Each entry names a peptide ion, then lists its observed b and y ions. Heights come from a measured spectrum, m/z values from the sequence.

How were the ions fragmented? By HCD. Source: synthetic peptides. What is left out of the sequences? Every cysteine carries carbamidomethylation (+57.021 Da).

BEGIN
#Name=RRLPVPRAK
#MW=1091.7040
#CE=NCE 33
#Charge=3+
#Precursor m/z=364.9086
#mass	Relative [%]	ion
147.113	6	y1
157.108	45	b2²⁺
213.650	6	b3²⁺
218.150	4	y2
236.156	5	y4²⁺
262.177	3	b4²⁺
311.711	17	b5²⁺
313.210	6	b2
334.216	2	y6²⁺
374.251	3	y3
471.304	100	y4
473.806	3	b8²⁺
570.372	11	y5
667.425	31	y6
780.509	6	y7
END

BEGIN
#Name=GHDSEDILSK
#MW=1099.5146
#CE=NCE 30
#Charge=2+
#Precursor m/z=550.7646
#mass	Relative [%]	ion
147.113	34	y1
195.088	100	b2
234.145	58	y2
310.115	25	b3
347.229	20	y3
377.654	2	b7²⁺
397.147	4	b4
434.196	2	b8²⁺
460.313	18	y4
522.254	37	y9²⁺
526.189	4	b5
575.340	6	y5
641.216	28	b6
704.383	7	y6
754.300	36	b7
791.415	25	y7
867.384	17	b8
906.441	76	y8
954.416	7	b9
END

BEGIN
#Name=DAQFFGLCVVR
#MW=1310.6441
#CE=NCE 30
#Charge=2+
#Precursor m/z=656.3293
#mass	Relative [%]	ion
175.119	11	y1
187.071	22	b2
274.187	7	y2
315.130	43	b3
373.256	5	y3
425.734	3	y7²⁺
462.198	16	b4
533.286	24	y4
563.297	1	y9²⁺
609.267	4	b5
646.370	13	y5
666.288	1	b6
703.392	93	y6
850.460	100	y7
997.529	79	y8
1125.587	4	y9
END

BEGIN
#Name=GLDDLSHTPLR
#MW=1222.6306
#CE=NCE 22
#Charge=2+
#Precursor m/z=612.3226
#mass	Relative [%]	ion
171.113	18	b2
175.119	27	y1
286.140	15	b3
288.203	3	y2
312.185	5	y5²⁺
355.701	6	y6²⁺
385.256	98	y3
401.167	42	b4
412.243	25	y7²⁺
469.756	69	y8²⁺
514.251	36	b5
527.270	99	y9²⁺
601.283	30	b6
623.362	72	y5
710.394	100	y6
738.342	46	b7
823.478	22	y7
839.389	51	b8
938.505	9	y8
1049.526	20	b10
1053.532	22	y9
END

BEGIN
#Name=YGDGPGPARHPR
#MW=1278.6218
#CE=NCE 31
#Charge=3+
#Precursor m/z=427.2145
#mass	Relative [%]	ion
175.119	5	y1
221.092	9	b2
272.172	4	y2
336.119	4	b3
367.214	2	y6²⁺
395.725	5	y7²⁺
409.231	2	y3
444.252	17	y8²⁺
472.762	100	y9²⁺
530.276	34	y10²⁺
558.786	90	y11²⁺
END

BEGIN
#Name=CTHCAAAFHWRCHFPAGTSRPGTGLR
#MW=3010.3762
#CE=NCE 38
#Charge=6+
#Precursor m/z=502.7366
#mass	Relative [%]	ion
175.119	32	y1
200.076	4	b3²⁺
262.086	2	b2
280.091	2	b4²⁺
288.203	2	y2
300.677	3	y6²⁺
315.610	2	b5²⁺
345.224	4	y3
390.551	13	y12³⁺
399.145	13	b3
422.243	10	y8²⁺
472.767	8	y9²⁺
501.278	56	y10²⁺
503.294	22	y5
536.797	80	y11²⁺
559.175	6	b4
585.323	100	y12²⁺
600.346	40	y6
630.212	3	b5
652.664	8	y17³⁺
698.350	7	y18³⁺
699.801	3	b11²⁺
701.249	4	b6
772.286	5	b7
919.355	4	b8
END

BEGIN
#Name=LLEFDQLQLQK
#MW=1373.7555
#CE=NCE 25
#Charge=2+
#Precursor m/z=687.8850
#mass	Relative [%]	ion
147.113	23	y1
227.175	100	b2
275.171	17	y2
356.218	39	b3
379.232	1	y6²⁺
388.255	32	y3
436.745	1	y7²⁺
503.286	5	b4
510.280	4	y8²⁺
516.314	26	y4
574.801	11	y9²⁺
618.313	5	b5
629.398	15	y5
631.343	10	y10²⁺
746.372	5	b6
757.457	12	y6
859.456	5	b7
872.484	27	y7
987.515	4	b8
1019.552	40	y8
1100.599	3	b9
1148.595	56	y9
1228.657	2	b10
1261.679	4	y10
END

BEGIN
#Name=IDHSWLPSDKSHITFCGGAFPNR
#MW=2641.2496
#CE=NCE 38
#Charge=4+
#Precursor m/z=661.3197
#mass	Relative [%]	ion
175.119	52	y1
193.611	13	y3²⁺
229.118	5	b2
267.145	5	y4²⁺
289.162	7	y2
366.177	29	b3
386.215	100	y3
425.216	5	b7²⁺
453.209	18	b4
533.283	44	y4
604.320	21	y5
639.289	29	b5
661.342	96	y6
702.339	10	b12²⁺
718.363	76	y7
752.373	24	b6
878.394	35	y8
1025.462	17	y9
1126.510	13	y10
END

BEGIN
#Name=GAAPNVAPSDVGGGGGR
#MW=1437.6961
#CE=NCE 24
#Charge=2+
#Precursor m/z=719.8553
#mass	Relative [%]	ion
175.119	2	y1
200.103	3	b3
297.156	2	b4
411.199	2	b5
460.226	3	y6
510.267	19	b6
559.295	2	y7
581.304	26	b7
620.307	100	y14²⁺
655.826	15	y15²⁺
858.406	69	y10
929.444	41	y11
1028.512	7	y12
1142.555	3	y13
1239.608	5	y14
END

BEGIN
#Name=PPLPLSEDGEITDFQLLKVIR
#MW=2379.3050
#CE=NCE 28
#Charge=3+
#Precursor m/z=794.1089
#mass	Relative [%]	ion
175.119	31	y1
195.113	7	b2
288.203	18	y2
308.197	46	b3
371.271	13	y6²⁺
387.271	29	y3
435.300	11	y7²⁺
508.834	59	y8²⁺
515.366	45	y4
518.334	9	b5
566.348	15	y9²⁺
616.872	29	y10²⁺
628.450	58	y5
673.414	14	y11²⁺
734.408	11	b7
741.535	60	y6
766.446	14	y13²⁺
823.959	8	y14²⁺
849.435	16	b8
869.593	37	y7
888.481	8	y15²⁺
906.457	14	b9
931.997	23	y16²⁺
988.539	10	y17²⁺
1016.661	23	y8
1035.499	99	b10
1037.065	100	y18²⁺
1047.062	12	b19²⁺
1093.607	26	y19²⁺
1131.688	25	y9
1142.133	16	y20²⁺
1148.583	33	b11
1232.736	34	y10
1249.631	8	b12
1345.820	4	y11
1364.658	39	b13
1511.726	5	b14
1639.785	4	b15
END

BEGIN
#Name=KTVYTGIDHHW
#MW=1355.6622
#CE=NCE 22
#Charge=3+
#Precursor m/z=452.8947
#mass	Relative [%]	ion
205.097	100	y1
297.625	10	y4²⁺
329.218	12	b3
342.156	12	y2
354.167	7	y5²⁺
382.677	14	y6²⁺
433.201	12	y7²⁺
479.215	18	y3
492.282	16	b4
564.267	29	y9²⁺
576.793	33	b10²⁺
594.242	42	y4
614.791	77	y10²⁺
650.351	38	b6
707.326	12	y5
763.435	6	b7
764.347	23	y6
865.395	11	y7
1028.458	12	y8
END

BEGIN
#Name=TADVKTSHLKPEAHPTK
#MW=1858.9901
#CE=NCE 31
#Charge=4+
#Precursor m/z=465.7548
#mass	Relative [%]	ion
147.113	30	y1
173.092	63	b2
173.110	5	y3²⁺
241.640	4	y4²⁺
248.160	13	y2
258.145	5	b5²⁺
277.158	12	y5²⁺
288.119	23	b3
345.213	62	y3
390.206	25	y7²⁺
420.714	7	b8²⁺
449.246	9	y12³⁺
454.253	19	y8²⁺
482.272	10	y4
491.944	24	y13³⁺
505.935	11	b14³⁺
510.795	6	y9²⁺
524.967	40	y14³⁺
553.309	7	y5
563.309	100	y15³⁺
579.325	8	y10²⁺
586.988	45	y16³⁺
622.841	13	y11²⁺
673.365	48	y12²⁺
737.412	34	y13²⁺
779.405	68	y7
907.500	7	y8
END